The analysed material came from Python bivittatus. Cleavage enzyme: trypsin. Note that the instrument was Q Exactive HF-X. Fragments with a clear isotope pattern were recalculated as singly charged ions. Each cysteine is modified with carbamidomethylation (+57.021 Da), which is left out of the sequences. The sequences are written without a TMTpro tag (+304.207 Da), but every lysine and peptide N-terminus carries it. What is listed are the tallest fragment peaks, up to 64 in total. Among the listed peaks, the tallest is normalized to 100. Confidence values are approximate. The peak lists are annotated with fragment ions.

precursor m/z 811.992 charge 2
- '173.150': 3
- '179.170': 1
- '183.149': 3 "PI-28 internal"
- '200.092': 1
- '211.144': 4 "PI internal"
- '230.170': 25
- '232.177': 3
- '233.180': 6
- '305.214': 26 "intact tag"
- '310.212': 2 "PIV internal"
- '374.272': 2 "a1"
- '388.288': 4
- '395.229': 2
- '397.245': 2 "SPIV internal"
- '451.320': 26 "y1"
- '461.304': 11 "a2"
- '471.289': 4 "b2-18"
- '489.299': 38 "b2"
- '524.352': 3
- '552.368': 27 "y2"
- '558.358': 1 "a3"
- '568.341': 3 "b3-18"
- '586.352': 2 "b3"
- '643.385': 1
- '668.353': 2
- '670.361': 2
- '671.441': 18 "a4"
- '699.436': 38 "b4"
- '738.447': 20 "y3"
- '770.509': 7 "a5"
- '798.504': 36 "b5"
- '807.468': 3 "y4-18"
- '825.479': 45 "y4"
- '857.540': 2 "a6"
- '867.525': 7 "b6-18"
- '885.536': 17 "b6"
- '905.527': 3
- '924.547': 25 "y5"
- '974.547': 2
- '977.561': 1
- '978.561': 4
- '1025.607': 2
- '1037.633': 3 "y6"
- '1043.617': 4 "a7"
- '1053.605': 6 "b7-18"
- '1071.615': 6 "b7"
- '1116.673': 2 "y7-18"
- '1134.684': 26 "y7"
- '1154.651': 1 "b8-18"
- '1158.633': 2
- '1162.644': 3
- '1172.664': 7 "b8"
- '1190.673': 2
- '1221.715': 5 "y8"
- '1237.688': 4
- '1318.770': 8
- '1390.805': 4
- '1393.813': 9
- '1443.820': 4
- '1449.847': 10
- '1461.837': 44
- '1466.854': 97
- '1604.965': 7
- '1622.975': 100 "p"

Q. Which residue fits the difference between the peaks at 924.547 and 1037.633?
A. The residue mass of leucine or isoleucine (L/I) is 113.084, which matches the gap of 113.086.

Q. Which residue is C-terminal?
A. K (lysine).

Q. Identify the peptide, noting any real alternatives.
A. PSPIVSWTK - confident

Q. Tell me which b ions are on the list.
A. b2, b3, b4, b5, b6, b7 and b8.